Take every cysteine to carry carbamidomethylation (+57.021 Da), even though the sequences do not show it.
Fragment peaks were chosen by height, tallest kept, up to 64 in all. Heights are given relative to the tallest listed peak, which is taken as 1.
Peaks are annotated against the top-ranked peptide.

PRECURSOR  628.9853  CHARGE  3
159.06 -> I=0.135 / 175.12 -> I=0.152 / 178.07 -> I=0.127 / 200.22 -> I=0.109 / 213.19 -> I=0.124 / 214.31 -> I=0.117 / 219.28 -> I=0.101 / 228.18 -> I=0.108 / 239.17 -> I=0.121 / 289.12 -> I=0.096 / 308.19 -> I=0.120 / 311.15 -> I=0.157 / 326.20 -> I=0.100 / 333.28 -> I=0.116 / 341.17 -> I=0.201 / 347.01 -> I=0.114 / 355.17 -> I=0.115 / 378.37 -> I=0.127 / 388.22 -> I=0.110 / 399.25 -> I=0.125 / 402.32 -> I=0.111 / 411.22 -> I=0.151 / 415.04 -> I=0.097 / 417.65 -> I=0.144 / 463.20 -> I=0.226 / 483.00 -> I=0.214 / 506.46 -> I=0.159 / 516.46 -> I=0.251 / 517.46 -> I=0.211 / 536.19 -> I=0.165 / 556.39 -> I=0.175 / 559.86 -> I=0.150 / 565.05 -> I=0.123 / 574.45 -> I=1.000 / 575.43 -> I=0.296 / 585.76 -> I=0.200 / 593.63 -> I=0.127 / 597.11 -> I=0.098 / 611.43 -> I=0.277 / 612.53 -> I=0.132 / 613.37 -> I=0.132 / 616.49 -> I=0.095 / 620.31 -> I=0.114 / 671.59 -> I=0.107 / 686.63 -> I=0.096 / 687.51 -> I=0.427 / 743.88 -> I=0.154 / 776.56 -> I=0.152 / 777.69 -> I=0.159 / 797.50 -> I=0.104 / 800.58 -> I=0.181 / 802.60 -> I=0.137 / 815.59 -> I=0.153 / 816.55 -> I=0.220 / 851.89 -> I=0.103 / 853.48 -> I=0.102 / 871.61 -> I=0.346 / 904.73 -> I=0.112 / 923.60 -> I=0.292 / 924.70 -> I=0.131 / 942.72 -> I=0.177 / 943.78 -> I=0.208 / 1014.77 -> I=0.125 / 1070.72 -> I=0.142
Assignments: 517.46 = y4 | 536.19 = b10++ | 556.39 = b5 or y5-H2O | 574.45 = y5 | 575.43 = y5 13C | 671.59 = b6 | 687.51 = y6 | 797.50 = b15-H2O++ or y7-H2O | 800.58 = b7 | 815.59 = y7 | 871.61 = b8 | 943.78 = y8 | 1014.77 = y9 | 1070.72 = b10
Proposed peptides:
#1 KQGEIDEAAQQLGENVR - 0.99
Precursor mass error: +0.2 ppm
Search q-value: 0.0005
Protein's organism: Deinococcus radiodurans
Observed mass: 1883.934 Da

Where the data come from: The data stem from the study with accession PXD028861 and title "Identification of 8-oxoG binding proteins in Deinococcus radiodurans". The sample analysed here came from Deinococcus radiodurans R1 = ATCC 13939 = DSM 20539. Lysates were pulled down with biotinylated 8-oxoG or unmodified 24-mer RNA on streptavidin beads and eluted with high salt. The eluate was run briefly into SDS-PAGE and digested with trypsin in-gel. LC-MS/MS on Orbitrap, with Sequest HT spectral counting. Recorded for this sample: strain: R1 (ATCC 13939); material: whole-cell lysate; genotype: wild type; treatment: 8-oxoG-modified RNA bait; medium: TGY; time: harvested at OD600 0.8; extract: RNA affinity pull-down eluate. Enzymatic digestion was performed using trypsin. Peptide fragmentation: HCD. Fragment masses are of low resolution, good to about 0.5 m/z.